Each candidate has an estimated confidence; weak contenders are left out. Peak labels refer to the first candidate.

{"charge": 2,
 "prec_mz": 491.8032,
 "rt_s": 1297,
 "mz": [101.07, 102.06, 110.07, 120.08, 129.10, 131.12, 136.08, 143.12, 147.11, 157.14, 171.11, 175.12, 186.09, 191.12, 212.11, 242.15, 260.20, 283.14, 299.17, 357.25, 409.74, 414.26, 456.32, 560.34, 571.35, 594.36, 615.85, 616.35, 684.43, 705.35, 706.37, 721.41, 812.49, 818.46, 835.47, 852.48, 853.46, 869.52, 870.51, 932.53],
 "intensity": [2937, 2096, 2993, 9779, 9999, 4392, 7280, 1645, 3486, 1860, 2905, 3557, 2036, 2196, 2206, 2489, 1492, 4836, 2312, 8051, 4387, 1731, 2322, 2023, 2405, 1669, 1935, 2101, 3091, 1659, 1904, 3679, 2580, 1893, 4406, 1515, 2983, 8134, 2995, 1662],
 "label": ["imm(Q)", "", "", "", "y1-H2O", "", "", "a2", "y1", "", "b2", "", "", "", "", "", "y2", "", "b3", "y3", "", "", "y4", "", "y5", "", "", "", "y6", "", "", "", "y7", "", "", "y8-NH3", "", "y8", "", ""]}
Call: IGQIDVPLK
How sure: 0.99
Modified residues: none; Molecular formula: C45H79N11O13; Calculated mass: 981.5859 Da; Error: +6.1 ppm; Protein: DNA-directed DNA polymerase (DEACI_2081, A0A8S0WNM9); Protein's organism: Acididesulfobacillus acetoxydans; Precursor neutral mass: 981.592 Da

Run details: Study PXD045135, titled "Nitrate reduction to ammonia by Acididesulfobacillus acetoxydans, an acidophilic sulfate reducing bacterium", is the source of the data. The sample was sourced from Acididesulfobacillus acetoxydans. Sample details: strain: DSM 29876; material: cells; medium: anoxic basal medium with glycerol and yeast extract; time: mid-exponential phase; treatment: nitrate as electron acceptor (20 mM nitrate). The peptides come from proteins digested with trypsin. Instrument and fragmentation method: Orbitrap Exploris 480, HCD.